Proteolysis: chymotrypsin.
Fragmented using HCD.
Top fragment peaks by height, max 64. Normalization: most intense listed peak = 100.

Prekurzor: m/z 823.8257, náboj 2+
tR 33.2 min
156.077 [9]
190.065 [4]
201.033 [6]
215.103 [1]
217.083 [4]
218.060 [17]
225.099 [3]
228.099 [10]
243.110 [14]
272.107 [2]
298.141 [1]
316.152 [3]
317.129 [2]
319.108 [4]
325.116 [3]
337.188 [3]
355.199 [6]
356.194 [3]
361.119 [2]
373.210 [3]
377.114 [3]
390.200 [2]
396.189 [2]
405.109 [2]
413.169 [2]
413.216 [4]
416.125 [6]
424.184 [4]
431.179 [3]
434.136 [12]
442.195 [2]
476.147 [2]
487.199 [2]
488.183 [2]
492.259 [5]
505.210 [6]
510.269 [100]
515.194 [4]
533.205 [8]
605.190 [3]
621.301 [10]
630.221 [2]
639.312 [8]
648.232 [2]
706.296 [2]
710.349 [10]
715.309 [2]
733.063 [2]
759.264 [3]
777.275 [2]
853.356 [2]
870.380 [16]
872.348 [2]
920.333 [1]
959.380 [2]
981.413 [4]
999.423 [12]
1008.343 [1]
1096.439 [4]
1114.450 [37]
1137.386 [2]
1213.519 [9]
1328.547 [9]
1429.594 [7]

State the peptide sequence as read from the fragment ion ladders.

For precursor m/z 823.8257 and charge 2+: neutral mass 1645.637 Da.

In the y series, reading runs from the C-terminus and begins at water plus a proton (19.018):
y1 156.077: +137.059 = H
y2 243.110: +87.033 = S
y3 356.194: +113.084 = L/I
y4 413.216: +57.022 = G
y5 510.269: +97.053 = P
y6 639.312: +129.043 = E
y7 710.349: +71.037 = A
y8 870.380: +160.031 = C(+57.02)
y9 999.423: +129.043 = E
y10 1114.450: +115.027 = D
y11 1213.519: +99.069 = V
y12 1328.547: +115.028 = D
y13 1429.594: +101.047 = T
Gap between the last y ion and the whole peptide (MH+): 217.05 = a gap that may be C(+57.02) + G (this step gives no order)

b ions read from the N-terminal end; the starting point is a proton (1.007):
b2 218.060: +217.053 = a gap that may be C(+57.02) + G (this step gives no order)
b3 319.108: +101.048 = T
b4 434.136: +115.028 = D
b5 533.205: +99.069 = V
b6 648.232: +115.027 = D
b7 777.275: +129.043 = E
b9 1008.343: +231.068 = a gap that may be A + C(+57.02) (this step gives no order)
b10 1137.386: +129.043 = E

What the steps support is [217.053]TDVDEC(cam)AEPGLSH; they leave the rest open. Read L as L or I.

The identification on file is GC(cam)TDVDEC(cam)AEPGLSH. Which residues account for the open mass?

GC(cam) weighs 217.052, for the gap of 217.053.
Calculated mass 1645.635 Da; observed 1645.637 Da.

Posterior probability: 0.99
Marked peaks:
y5 510.269
y10 1114.450
b2 218.060
y8 870.380
y2 243.110
y9 999.423
b4 434.136
y6-H2O 621.301
y7 710.349
y1 156.077
y11 1213.519
y12 1328.547
y6 639.312
b5 533.205
y13 1429.594
a5 505.210
PGLS internal 355.199
b4-H2O 416.125
y5-H2O 492.259
y9-H2O 981.413
y4 413.216
TD internal 217.083
a2 190.065
b3 319.108
b5-H2O 515.194
y10-H2O 1096.439
TDVD internal 431.179
C(cam)TD internal 377.114
y2-H2O 225.099
TDV internal 316.152
b7-H2O 759.264
y3 356.194
b7 777.275
b6 648.232
EC(cam)A internal 361.119
DEC(cam) internal 405.109
b6-H2O 630.221
b10 1137.386
y13-H2O(2+) 706.296
DEC(cam)A internal 476.147
AEP internal 298.141
b9 1008.343
DV internal 215.103